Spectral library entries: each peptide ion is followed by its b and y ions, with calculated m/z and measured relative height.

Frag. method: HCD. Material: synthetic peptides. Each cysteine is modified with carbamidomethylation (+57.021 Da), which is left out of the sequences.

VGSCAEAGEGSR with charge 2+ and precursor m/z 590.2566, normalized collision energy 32
m=157.097;h=22 (b2)
m=175.119;h=4 (y1)
m=244.129;h=12 (b3)
m=262.151;h=4 (y2)
m=319.172;h=26 (y3)
m=404.160;h=4 (b4)
m=448.215;h=7 (y4)
m=468.696;h=18 (y9++)
m=475.197;h=3 (b5)
m=505.237;h=58 (y5)
m=512.212;h=9 (y10++)
m=540.722;h=4 (y11++)
m=576.274;h=82 (y6)
m=604.240;h=3 (b6)
m=675.277;h=2 (b7)
m=705.316;h=92 (y7)
m=776.353;h=100 (y8)
m=936.384;h=27 (y9)
m=1005.394;h=3 (b11)
m=1023.416;h=19 (y10)
m=1080.438;h=47 (y11)

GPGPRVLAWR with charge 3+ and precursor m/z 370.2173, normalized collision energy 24
m=155.081;h=5 (b2)
m=175.119;h=2 (y1)
m=212.103;h=1 (b3)
m=216.621;h=1 (y3++)
m=233.132;h=1 (b5++)
m=273.163;h=1 (y4++)
m=282.666;h=1 (b6++)
m=339.208;h=1 (b7++)
m=361.198;h=3 (y2)
m=400.748;h=1 (y6++)
m=432.235;h=9 (y3)
m=449.275;h=13 (y7++)
m=465.257;h=1 (b5)
m=477.785;h=100 (y8++)
m=526.312;h=5 (y9++)
m=545.319;h=2 (y4)
m=564.325;h=1 (b6)
m=644.388;h=1 (y5)
m=677.409;h=1 (b7)

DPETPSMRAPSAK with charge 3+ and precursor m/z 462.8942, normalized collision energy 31
m=147.113;h=38 (y1)
m=213.087;h=21 (b2)
m=218.150;h=5 (y2)
m=305.182;h=2 (y3)
m=342.130;h=11 (b3)
m=380.710;h=4 (y7++)
m=402.235;h=6 (y4)
m=424.226;h=12 (y8++)
m=443.177;h=5 (b4)
m=472.753;h=100 (y9++)
m=523.277;h=54 (y10++)
m=587.798;h=36 (y11++)
m=636.324;h=6 (y12++)
m=760.413;h=4 (y7)
m=847.445;h=8 (y8)
m=944.498;h=14 (y9)

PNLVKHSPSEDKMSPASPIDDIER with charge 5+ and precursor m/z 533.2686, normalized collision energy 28
m=175.119;h=7 (y1)
m=209.126;h=1 (y3++)
m=212.103;h=5 (b2)
m=304.162;h=16 (y2)
m=324.153;h=2 (y5++)
m=325.187;h=2 (b3)
m=345.208;h=8 (b6++)
m=388.724;h=4 (b7++)
m=417.246;h=17 (y3)
m=424.255;h=1 (b4)
m=429.222;h=23 (y7++)
m=472.738;h=2 (y8++)
m=508.256;h=1 (y9++)
m=517.593;h=6 (b14+++)
m=532.273;h=26 (y4)
m=545.288;h=3 (b10++)
m=549.943;h=2 (b15+++)
m=573.622;h=21 (b16+++)
m=602.633;h=80 (b17+++)
m=602.801;h=3 (b11++)
m=634.984;h=8 (b18+++)
m=647.299;h=100 (y5)
m=672.679;h=2 (b19+++)
m=711.021;h=2 (b20+++)
m=729.867;h=2 (y13++)
m=732.369;h=3 (b13++)
m=749.363;h=2 (b21+++)
m=760.384;h=12 (y6)
m=775.885;h=4 (b14++)
m=824.412;h=2 (b15++)
m=857.436;h=6 (y7)
m=859.930;h=3 (b16++)
m=903.446;h=4 (b17++)

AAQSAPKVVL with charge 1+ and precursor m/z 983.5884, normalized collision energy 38
m=143.081;h=45 (b2)
m=271.140;h=100 (b3)
m=358.172;h=93 (b4)
m=429.209;h=30 (b5)
m=458.334;h=26 (y4)
m=555.386;h=87 (y5)
m=753.425;h=69 (b8)

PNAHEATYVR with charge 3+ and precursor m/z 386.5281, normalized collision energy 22
m=175.119;h=10 (y1)
m=210.603;h=24 (b4++)
m=212.103;h=9 (b2)
m=219.129;h=2 (y3++)
m=269.653;h=8 (y4++)
m=274.187;h=18 (y2)
m=275.124;h=67 (b5++)
m=283.140;h=7 (b3)
m=310.643;h=43 (b6++)
m=361.167;h=10 (b7++)
m=420.199;h=27 (b4)
m=437.251;h=39 (y3)
m=438.222;h=26 (y7++)
m=442.698;h=2 (b8++)
m=473.741;h=22 (y8++)
m=530.762;h=100 (y9++)
m=538.298;h=58 (y4)
m=549.242;h=6 (b5)
m=609.336;h=45 (y5)
m=620.279;h=5 (b6)
m=738.378;h=20 (y6)

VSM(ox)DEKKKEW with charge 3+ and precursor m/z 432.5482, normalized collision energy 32
m=187.108;h=5 (b2)
m=205.097;h=22 (y1)
m=334.140;h=3 (y2)
m=334.143;h=3 (b3)
m=359.716;h=3 (y5++)
m=424.237;h=6 (y6++)
m=462.235;h=18 (y3)
m=481.751;h=13 (y7++)
m=481.752;h=13 (b8++)
m=555.268;h=21 (y8++)
m=598.784;h=100 (y9++)
m=718.425;h=11 (y5)
m=847.467;h=8 (y6)
m=962.494;h=19 (y7)
m=962.498;h=19 (b8)

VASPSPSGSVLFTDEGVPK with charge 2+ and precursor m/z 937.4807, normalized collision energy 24
m=147.113;h=1 (y1)
m=171.113;h=6 (b2)
m=244.166;h=40 (y2)
m=258.145;h=10 (b3)
m=343.234;h=1 (y3)
m=355.198;h=2 (b4)
m=400.255;h=4 (y4)
m=442.230;h=11 (b5)
m=529.298;h=6 (y5)
m=539.282;h=1 (b6)
m=626.314;h=2 (b7)
m=644.325;h=3 (y6)
m=683.336;h=1 (b8)
m=716.870;h=32 (y14++)
m=745.373;h=9 (y7)
m=760.386;h=6 (y15++)
m=770.368;h=2 (b9)
m=808.912;h=100 (y16++)
m=852.428;h=61 (y17++)
m=869.436;h=3 (b10)
m=887.947;h=4 (y18++)
m=892.441;h=11 (y8)
m=982.520;h=3 (b11)
m=1005.525;h=12 (y9)
m=1104.594;h=5 (y10)
m=1129.589;h=2 (b12)
m=1191.626;h=4 (y11)
m=1230.636;h=1 (b13)
m=1248.647;h=6 (y12)
m=1335.679;h=4 (y13)
m=1345.663;h=1 (b14)
m=1432.732;h=25 (y14)
m=1474.706;h=1 (b15)
m=1519.764;h=5 (y15)
m=1531.728;h=1 (b16)
m=1616.817;h=6 (y16)
m=1630.796;h=5 (b17)
m=1703.849;h=1 (y17)